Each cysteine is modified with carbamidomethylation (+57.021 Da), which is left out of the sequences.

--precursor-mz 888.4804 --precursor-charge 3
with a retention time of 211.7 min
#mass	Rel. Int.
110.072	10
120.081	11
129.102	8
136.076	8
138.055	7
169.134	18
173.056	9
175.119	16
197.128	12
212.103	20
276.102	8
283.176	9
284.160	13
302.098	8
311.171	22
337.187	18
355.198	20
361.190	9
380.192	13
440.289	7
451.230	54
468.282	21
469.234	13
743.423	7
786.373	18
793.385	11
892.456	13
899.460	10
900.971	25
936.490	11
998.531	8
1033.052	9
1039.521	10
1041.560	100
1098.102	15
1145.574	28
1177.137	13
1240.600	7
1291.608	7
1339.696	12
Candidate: (carb)-APVSALPLAPNHLGGGAVVLGAESHASK
Confidence in the match: 90%
Monoisotopic mass: 2662.4191 Da
Precursor error: +0.1 ppm
Protein: Syntaxin-5 (STX5, Q13190)
Protein positions: 214-241
Marked peaks: {"y(22)^2": 1041.560, "b(5)-H2O": 451.230, "y(19)^2": 900.971, "b(3)": 311.171, "int PVSAL": 468.282, "b(2)": 212.103, "int PVSA": 355.198, "y(8)": 786.373, "int PV-CO": 169.134, "y(23)^2": 1098.102, "b(4)-H2O": 380.192, "y(25)^2": 1177.137, "int PVS": 284.160, "y(19)-NH3^2": 892.456, "int PV": 197.128, "y(15)": 1339.696, "y(20)^2": 936.490, "y(9)": 899.460, "imm. H": 110.072, "y(22)-NH3^2": 1033.052, "a(3)": 283.176, "y(1)-H2O": 129.102, "y(10)": 998.531}

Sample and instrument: The sample originates from Homo sapiens. Sample conditions: material: cell line; strain: KURAMOCHI. Cleavage enzyme: trypsin. MS2 fragmentation method: HCD.